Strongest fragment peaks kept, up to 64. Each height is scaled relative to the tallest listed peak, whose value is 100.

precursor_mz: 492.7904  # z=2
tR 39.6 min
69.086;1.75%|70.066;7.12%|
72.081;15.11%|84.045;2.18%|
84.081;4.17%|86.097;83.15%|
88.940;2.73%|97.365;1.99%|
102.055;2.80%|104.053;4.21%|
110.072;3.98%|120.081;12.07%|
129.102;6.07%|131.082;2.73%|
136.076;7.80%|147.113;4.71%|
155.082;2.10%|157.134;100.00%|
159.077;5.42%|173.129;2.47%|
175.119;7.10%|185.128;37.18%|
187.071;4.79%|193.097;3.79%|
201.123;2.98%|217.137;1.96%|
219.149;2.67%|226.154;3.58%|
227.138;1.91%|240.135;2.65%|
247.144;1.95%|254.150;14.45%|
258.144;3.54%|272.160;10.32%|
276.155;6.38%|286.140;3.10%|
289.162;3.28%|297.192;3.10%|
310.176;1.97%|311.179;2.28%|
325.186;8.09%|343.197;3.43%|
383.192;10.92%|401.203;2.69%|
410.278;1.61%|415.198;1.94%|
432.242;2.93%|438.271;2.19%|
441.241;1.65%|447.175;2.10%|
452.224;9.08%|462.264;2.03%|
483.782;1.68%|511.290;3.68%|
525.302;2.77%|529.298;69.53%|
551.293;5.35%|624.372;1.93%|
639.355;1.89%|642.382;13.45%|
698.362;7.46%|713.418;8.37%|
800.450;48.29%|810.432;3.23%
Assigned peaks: 147.113 is y1+; 276.155 is y2+; 432.242 is y4+; 529.298 is y5+; 642.382 is y6+; 713.418 is y7+; 800.450 is y8+; 185.128 is b2+; 272.160 is b3+; 343.197 is b4+; 129.102 is y1-H2O+; 258.144 is y2-H2O+; 511.290 is y5-H2O+; 624.372 is y6-H2O+; 254.150 is b3-H2O+; 325.186 is b4-H2O+; 438.271 is b5-H2O+; 157.134 is a2+; 483.782 is precursor-H2O++; 131.082 is int SA-CO; 155.082 is int PG; 159.077 is int SA; 173.129 is int LS-CO; 201.123 is int LS; 383.192 is int PGVE; 70.066 is Imm-P; 72.081 is Imm-V; 84.045 is Imm-E-H2O; 84.081 is Imm-K-NH3; 86.097 is Imm-L/I; 102.055 is Imm-E
Best candidate: ALSALPGVEK, high
Monoisotopic mass: 983.5651 Da; Precursor mass error: +1.1 ppm; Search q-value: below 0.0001; From protein: Iron-sulfur cluster carrier protein (Pden_0581, A1AZJ9); Protein's organism: Paracoccus denitrificans
Another precursor seems to contribute: EGVFVYGGR/2 at m/z 492.25, with 175.119 is y1+; 187.071 is b2+; 286.140 is b3+; 289.162 is y3+; 452.224 is y4+; 551.293 is y5+; 698.362 is y6+

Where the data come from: The sample originates from Paracoccus denitrificans SD1. Proteins were proteolysed with trypsin. Fragmentation: HCD; instrument: Orbitrap Exploris 480.